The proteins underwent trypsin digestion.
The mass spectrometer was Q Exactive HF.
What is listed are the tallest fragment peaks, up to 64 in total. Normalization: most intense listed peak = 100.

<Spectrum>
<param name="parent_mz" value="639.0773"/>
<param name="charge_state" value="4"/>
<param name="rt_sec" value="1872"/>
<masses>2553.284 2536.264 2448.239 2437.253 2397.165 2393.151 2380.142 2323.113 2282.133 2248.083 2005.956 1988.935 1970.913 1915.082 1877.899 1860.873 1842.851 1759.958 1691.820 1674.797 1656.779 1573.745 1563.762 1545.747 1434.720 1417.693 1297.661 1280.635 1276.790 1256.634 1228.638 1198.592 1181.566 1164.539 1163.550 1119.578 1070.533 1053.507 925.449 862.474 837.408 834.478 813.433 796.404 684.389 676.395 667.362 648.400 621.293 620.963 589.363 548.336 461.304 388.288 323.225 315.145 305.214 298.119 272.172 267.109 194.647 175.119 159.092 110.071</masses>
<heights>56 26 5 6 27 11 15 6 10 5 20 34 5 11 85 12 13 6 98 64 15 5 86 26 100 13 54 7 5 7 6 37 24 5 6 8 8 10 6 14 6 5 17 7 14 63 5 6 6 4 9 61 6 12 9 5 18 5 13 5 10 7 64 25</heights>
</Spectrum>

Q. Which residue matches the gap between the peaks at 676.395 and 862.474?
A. Observed difference: 186.079. Matching residue: tryptophan (W). Residue mass: 186.079.

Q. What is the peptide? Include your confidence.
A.
  DK[TMTpro]QWQEHVQQEEQQRPR [98%]

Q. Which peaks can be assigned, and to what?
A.
  110.071 imm. H
  159.092 imm. W
  175.119 y1
  267.109 int. EH
  272.172 y2
  305.214 intact tag
  315.145 int. QW
  548.336 b2
  648.400 a3
  667.362 y5-NH3
  676.395 b3
  684.389 y5
  796.404 y6-NH3
  813.433 y6
  834.478 a4
  837.408 y13-H2O++
  862.474 b4
  925.449 y7-NH3
  1053.507 y8-NH3
  1070.533 y8
  1119.578 b6
  1181.566 y9-NH3
  1198.592 y9
  1228.638 a7
  1256.634 b7
  1280.635 y10-NH3
  1297.661 y10
  1417.693 y11-NH3
  1434.720 y11
  1545.747 y12-H2O
  1563.762 y12
  1674.797 y13-NH3
  1691.820 y13
  1860.873 y14-NH3
  1877.899 y14
  1988.935 y15-NH3
  2005.956 y15
  2282.133 b15
  2553.284 precursor

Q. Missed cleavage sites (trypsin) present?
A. n = 1; after K2.

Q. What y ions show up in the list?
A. y1, y2, y5, y6, y8, y9, y10, y11, y12, y13, y14 and y15.